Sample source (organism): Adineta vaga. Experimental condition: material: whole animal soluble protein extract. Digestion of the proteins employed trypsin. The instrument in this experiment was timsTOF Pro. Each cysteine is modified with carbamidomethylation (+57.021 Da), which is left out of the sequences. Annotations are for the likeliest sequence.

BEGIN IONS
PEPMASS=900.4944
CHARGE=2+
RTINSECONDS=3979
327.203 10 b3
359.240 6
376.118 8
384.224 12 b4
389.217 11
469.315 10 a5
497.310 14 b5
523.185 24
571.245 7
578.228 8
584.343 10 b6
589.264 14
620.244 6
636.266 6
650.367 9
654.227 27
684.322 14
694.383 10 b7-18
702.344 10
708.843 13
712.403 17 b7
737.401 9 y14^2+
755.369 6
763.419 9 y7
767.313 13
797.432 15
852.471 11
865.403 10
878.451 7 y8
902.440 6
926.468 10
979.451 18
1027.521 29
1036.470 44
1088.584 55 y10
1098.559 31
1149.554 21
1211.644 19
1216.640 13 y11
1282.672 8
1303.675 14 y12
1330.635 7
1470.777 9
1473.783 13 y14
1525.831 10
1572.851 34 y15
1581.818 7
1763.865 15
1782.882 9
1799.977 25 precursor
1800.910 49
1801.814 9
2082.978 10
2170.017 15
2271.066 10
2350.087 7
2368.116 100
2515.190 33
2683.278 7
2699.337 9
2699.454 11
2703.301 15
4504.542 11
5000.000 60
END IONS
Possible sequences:
  NIVGLSQPLDSESVTLK | very high, 99%
Elemental formula: C78H134N20O28; Theoretical neutral mass: 1798.9676 Da; Mass error: +3.7 ppm; Backbone bonds with an ion: 8 of 16; Source protein: Uncharacterized protein (XAT740_LOCUS32199, A0A815IDG6); Protein positions: 4936-4952; Precursor neutral mass: 1798.974 Da